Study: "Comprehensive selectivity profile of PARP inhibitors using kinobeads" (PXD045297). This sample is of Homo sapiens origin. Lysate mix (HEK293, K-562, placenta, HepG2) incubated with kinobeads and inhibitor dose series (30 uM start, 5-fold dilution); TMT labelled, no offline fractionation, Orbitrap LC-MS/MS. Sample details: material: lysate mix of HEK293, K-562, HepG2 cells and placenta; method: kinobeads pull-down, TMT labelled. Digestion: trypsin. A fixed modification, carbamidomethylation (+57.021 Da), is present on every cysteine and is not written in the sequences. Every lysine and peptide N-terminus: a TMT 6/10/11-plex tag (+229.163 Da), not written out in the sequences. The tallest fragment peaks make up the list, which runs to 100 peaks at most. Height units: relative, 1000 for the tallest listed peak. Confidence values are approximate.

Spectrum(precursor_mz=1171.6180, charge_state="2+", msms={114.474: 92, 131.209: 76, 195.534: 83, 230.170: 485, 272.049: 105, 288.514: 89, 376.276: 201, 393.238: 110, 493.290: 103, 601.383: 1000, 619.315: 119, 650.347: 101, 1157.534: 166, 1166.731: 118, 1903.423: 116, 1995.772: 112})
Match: YQEYTNELQETLPQK, high
Mods: only the fixed ones; Molecular formula: C99[13C]8H166N22[15N]2O34; Monoisotopic mass: 2341.2207 Da; Matched intensity: 70%; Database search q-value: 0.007; Protein match: Serine/threonine-protein kinase TBK1 (TBK1, Q9UHD2)
Peak labels:
y(1) +K: 376.276
y(3) +PQ: 601.383
b(1) +Y: 393.238
b(3) +QE: 650.347
b(7): 1157.534
a(2): 493.290
whole tag: 230.170